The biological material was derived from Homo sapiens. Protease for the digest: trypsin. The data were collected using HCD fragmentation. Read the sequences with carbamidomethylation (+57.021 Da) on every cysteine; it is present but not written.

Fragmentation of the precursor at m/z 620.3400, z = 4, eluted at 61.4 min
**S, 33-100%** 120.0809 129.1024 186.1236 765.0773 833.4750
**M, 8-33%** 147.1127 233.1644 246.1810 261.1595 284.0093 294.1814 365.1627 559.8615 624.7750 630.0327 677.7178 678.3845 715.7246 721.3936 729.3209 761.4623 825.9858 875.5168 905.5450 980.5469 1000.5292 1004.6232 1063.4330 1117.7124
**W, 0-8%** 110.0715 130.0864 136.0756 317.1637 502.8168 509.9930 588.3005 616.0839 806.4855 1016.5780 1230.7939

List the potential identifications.
GKMMSGHVEYQILVVTRLAAFK [99%]

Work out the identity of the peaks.
110.0715  imm H
120.0809  imm F
129.1024  y1-H2O+
130.0864  y1-NH3+
136.0756  imm Y
147.1127  y1+
186.1236  b2+
294.1814  y2+
317.1637  b3+
365.1627  b7++
502.8168  y9++
616.0839  p-NH3++++
624.7750  b11++
677.7178  y18+++
721.3936  y19+++
729.3209  b7+
761.4623  y13++
765.0773  y20+++
806.4855  y7+
825.9858  y14++
875.5168  y15++
1004.6232  y9+
1117.7124  y10+
1230.7939  y11+

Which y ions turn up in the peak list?
y1, y2, y7, y9, y10, y11, y13, y14, y15, y18, y19 and y20.